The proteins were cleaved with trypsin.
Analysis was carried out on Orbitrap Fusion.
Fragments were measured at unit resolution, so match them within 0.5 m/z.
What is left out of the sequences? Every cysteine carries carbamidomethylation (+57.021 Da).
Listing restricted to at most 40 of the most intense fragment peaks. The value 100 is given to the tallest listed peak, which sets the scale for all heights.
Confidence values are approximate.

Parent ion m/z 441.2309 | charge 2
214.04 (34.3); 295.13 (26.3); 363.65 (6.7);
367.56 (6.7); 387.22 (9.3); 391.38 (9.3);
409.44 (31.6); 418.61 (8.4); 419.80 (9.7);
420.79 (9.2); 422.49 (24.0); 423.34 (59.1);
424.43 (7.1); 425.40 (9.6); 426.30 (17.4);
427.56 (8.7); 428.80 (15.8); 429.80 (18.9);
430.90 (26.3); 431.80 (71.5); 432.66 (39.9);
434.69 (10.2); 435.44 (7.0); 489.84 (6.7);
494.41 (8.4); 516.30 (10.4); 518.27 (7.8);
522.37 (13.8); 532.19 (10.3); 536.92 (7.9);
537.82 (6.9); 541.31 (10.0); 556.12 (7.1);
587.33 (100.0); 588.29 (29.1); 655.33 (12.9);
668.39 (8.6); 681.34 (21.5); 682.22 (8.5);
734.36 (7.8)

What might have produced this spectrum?
FM(ox)AELVR, 95%

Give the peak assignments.
ion	m/z
b2	295.13
y6^2+	367.56
y3	387.22
parent-18^2+	431.80
y4	516.30
y5	587.33
y5 M+1	588.29
y6	734.36